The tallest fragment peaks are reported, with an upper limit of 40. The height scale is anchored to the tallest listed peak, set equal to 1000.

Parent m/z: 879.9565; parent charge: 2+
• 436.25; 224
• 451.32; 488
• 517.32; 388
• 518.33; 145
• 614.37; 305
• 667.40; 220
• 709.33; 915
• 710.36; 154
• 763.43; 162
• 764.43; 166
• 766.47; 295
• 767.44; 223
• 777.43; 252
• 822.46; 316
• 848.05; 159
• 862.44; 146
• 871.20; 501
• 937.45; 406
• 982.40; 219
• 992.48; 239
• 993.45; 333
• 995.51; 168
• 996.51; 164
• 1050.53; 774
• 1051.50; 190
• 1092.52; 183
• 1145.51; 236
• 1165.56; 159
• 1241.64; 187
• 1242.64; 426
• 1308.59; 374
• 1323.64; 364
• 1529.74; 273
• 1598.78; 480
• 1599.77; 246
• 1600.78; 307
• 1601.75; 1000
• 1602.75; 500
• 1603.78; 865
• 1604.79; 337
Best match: (tmtpro)-MGTDIC(cam)YYK(tmtpro) (0.99)
Calculated mass: 1757.8978 Da | Mass error: +0.4 ppm | Share of listed intensity explained: 44% | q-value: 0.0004 | Source protein: Cytosolic carboxypeptidase 1 (AGTPBP1, Q9UPW5) | Protein positions: 800-808 | Organism: Homo sapiens | Observed mass: 1757.898 Da | Stretches of unproven order: G2-T3
Interpreted peaks:
436.25	b1+
451.32	y1+
614.37	y2+
709.33	b4+
710.36	b4+ isotope
777.43	y3+
822.46	b5+
871.20	precursor-H2O++
937.45	y4+
982.40	b6+
1050.53	y5+
1051.50	y5+ isotope
1145.51	b7+
1165.56	y6+
1308.59	b8+
1323.64	y8+

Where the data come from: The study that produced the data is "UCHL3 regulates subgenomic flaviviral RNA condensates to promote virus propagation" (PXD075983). The material is from Homo sapiens. Protein digestion was performed with trypsin. MS/MS on Q Exactive HF, fragmentation by CID. Fragment tolerance: 0.5 m/z.